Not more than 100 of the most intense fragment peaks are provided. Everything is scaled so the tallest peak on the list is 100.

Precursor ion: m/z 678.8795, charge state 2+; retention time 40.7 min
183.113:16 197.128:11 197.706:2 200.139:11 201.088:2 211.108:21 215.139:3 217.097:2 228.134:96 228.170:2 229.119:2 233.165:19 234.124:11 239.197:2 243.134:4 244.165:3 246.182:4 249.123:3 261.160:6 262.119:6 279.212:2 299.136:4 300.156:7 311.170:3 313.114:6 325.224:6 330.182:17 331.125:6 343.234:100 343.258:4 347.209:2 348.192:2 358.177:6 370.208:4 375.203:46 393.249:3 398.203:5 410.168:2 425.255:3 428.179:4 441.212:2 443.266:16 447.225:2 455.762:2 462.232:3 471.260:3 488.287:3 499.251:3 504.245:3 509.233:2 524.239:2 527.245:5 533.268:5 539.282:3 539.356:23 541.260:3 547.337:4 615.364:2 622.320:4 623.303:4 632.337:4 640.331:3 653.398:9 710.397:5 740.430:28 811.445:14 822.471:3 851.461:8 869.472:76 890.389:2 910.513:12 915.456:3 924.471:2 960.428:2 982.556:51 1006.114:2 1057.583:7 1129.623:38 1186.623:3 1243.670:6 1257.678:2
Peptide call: LNFIESNPVPVK [99%]
Modifications: none; Formula: C63H101N15O18; Precursor error: -0.3 ppm; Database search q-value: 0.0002; Protein match: 4-hydroxy-tetrahydrodipicolinate synthase (dapA, Q8KC06); Species: Chlorobaculum tepidum; Observed mass: 1355.744 Da; Order not fixed by the main ion series: V11-K12
Fragment matches: internal PV (197.13); a2 (200.14); b2-NH3 (211.11); internal IE-CO (215.14); b2 (228.13); y2-H2O (228.17); internal FI-CO (233.17); internal NF-CO (234.12); internal IE (243.13); y2 (246.18); internal FI (261.16); internal NF (262.12); internal SNP (299.14); internal NPV (311.17); internal ESN-H2O (313.11); y3-H2O (325.22); internal ESN (331.13); y3 (343.23); a3 (347.21); b3-NH3 (358.18); b3 (375.20); internal PVPV (393.25); internal SNPV (398.20); internal ESNP (428.18); b4-NH3 (471.26); b4 (488.29); internal NFIE (504.25); y5 (539.36); y6 (653.40); y7 (740.43); y8-H2O (851.46); y8 (869.47); b8 (915.46); y9 (982.56); y10 (1129.62); y11 (1243.67)

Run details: The sample comes from Chlorobaculum tepidum TLS. Sample conditions: material: extracellular sulfur globules; time: 20 hours post incubation. Digestion enzyme: trypsin. Peptide fragmentation: HCD.